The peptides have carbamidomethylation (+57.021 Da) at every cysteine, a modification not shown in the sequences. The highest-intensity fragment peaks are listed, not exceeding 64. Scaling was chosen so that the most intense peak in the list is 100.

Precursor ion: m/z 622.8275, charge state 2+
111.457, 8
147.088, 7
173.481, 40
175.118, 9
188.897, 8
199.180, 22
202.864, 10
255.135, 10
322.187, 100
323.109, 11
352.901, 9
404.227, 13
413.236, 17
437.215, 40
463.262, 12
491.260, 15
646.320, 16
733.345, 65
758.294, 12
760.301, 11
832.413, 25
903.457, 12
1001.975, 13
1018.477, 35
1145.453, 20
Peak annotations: a2+ at 199.180, b4+ at 413.236, y6+ at 646.320, y7+ at 733.345, y8+ at 832.413, y9+ at 903.457, y10+ at 1018.477
First choice: LLDAVSGAQNEK, probable, 90%
Molecular formula: C52H89N15O20; Calculated monoisotopic mass: 1243.6408 Da; Explained intensity: 35%; Bonds covered: 5 of 11; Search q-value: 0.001; Taxon: Schizosaccharomyces japonicus; Precursor neutral mass: 1243.640 Da; Order not shown by the fragments: G7-K12

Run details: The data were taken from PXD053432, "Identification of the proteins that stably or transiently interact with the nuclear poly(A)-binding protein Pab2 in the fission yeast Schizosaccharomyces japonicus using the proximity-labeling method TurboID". Origin (species): Schizosaccharomyces japonicus. The sample: material: vegetative cells; genotype: Pab2-TurboID fusion; treatment: bait: Pab2-TurboID proximity labeling; extract: streptavidin enrichment of biotinylated proteins. Peptides were generated by digestion with trypsin. Spectra from Orbitrap Fusion, fragmentation method HCD.